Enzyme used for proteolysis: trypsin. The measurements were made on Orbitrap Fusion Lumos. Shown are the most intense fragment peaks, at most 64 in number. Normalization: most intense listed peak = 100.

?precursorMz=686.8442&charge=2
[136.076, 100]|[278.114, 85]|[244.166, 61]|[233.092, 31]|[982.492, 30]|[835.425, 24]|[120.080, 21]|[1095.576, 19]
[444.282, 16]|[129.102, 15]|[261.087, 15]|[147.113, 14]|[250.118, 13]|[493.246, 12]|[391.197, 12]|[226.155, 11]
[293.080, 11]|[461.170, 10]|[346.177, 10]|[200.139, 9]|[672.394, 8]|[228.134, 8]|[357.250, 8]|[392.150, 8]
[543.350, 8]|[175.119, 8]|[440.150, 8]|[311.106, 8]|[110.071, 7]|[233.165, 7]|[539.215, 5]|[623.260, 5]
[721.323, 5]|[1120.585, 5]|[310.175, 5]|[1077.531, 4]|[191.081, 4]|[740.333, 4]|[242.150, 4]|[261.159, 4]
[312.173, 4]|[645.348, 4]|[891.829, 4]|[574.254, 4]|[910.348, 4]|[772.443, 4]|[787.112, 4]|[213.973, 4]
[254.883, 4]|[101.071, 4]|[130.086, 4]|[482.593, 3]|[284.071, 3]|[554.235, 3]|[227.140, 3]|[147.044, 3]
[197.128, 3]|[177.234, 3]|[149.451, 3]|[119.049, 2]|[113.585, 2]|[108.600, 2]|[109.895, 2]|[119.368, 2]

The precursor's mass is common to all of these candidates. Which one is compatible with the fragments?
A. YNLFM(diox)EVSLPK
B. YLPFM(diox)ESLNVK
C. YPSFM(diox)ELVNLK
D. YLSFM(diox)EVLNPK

A. Ion matches (b and y): 11 for A, 1 for B, 1 for C and 2 for D.

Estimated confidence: 90%
Labelled peaks: y1 +K = 147.11 | y2 +P = 244.17 | y3 +L = 357.25 | y4 +S = 444.28 | y5 +V = 543.35 | y6 +E = 672.39 | y7 +M(diox) = 835.43 | y8 +F = 982.49 | y9 +L = 1095.58 | b2 +YN = 278.11 | b3 +L = 391.20 | y1-H2O = 129.10 | y1-NH3 = 130.09 | y2-H2O = 226.16 | y2-NH3 = 227.14 | b2-NH3 = 261.09 | a2 = 250.12 | int NL-CO = 200.14 | int NL = 228.13 | int LF-CO = 233.17 | int LF = 261.16 | int M(diox)E = 293.08 | int FM(diox) = 311.11 | int M(diox)EV = 392.15 | int FM(diox)E = 440.15 | int FM(diox)EV = 539.22 | F immonium = 120.08 | Y immonium = 136.08